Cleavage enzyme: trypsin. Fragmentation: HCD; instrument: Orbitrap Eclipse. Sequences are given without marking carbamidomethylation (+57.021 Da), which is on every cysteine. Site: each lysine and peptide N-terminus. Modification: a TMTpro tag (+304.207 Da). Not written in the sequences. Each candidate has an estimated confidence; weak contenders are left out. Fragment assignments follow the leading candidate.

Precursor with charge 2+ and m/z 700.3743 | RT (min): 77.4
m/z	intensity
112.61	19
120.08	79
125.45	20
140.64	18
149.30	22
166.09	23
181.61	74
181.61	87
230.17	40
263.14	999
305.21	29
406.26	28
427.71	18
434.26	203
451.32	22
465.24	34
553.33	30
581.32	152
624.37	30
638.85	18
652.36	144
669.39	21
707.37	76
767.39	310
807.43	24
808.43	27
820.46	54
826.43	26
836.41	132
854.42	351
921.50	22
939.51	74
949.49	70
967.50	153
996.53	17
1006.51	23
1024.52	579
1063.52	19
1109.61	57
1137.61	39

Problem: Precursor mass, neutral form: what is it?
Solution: 1398.734 Da, found by subtracting 1.00728 from the m/z and multiplying the difference by 2.

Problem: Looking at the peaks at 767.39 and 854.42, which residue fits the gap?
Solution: The distance between the peaks is 87.03, which fits the residue mass of serine (S), 87.03.

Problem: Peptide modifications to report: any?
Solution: No modification to report.

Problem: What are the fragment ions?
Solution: y1 (166.09), y2 (263.14), b1 (434.26), b2 (581.32), b3 (652.36), b4 (767.39), b5 (854.42), b6 (967.50), b7 (1024.52), b8 (1137.61), b5-18 (836.41), b6-18 (949.49), b7-18 (1006.51), a1 (406.26), a2 (553.33), a3 (624.37), a5 (826.43), a6 (939.51), a7 (996.53), a8 (1109.61), imm F (120.08), intact tag (305.21)

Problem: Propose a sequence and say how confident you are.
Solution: EFADSLGIPF
Confidence: near certain
Other possibilities: none found

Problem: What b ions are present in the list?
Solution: b1, b2, b3, b4, b5, b6, b7 and b8.

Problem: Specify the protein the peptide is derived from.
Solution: Ras-related protein Rab-1A (RAB1A, P62820), residues 141 to 150; number of other genes with the same peptide: 2.

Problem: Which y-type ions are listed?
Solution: y1 and y2.

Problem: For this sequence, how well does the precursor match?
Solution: We calculate m/z 700.3751, so the error is -1.1 ppm.